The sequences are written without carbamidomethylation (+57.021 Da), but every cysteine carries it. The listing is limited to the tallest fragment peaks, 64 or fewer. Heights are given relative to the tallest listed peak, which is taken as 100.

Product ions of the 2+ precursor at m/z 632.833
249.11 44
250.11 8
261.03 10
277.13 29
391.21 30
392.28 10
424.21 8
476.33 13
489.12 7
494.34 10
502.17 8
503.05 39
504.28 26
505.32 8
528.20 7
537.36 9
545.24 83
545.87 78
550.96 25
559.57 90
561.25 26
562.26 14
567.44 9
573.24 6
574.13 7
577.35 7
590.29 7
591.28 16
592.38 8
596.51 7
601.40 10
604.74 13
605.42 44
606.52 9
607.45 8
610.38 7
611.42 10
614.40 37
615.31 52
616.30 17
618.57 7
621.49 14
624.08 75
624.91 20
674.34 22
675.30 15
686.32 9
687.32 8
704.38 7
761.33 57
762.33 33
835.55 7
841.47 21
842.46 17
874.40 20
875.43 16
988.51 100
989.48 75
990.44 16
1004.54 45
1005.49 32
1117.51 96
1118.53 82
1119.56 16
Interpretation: YINLSLHYLE (99%)
Mods: none | Theoretical neutral mass: 1263.6499 Da | Share of listed intensity explained: 55% | Cleavages seen: 8 of 9 | Observed mass: 1263.651 Da | Cleavage: one end was not made by the enzyme | Residues whose order the peaks leave open: Y1-I2
Marked peaks:
261.03  y2
424.21  y3
561.25  y4
674.34  y5
761.33  y6
874.40  y7
988.51  y8
277.13  b2
391.21  b3
504.28  b4
591.28  b5
704.38  b6
841.47  b7
1004.54  b8
1117.51  b9
573.24  b5-H2O
574.13  b5-NH3
686.32  b6-H2O
249.11  a2
476.33  a4
624.08  precursor-H2O++
392.28  b3 M+1
505.32  b4 M+1
592.38  b5 M+1
762.33  y6 M+1
989.48  y8 M+1
1005.49  b8 M+1
1118.53  b9 M+1

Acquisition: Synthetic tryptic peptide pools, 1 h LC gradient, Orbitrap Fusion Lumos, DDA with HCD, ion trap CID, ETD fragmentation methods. Fragmented using CID. Fragments were measured at unit resolution, so match them within 0.5 m/z. Origin: chemical peptide synthesis.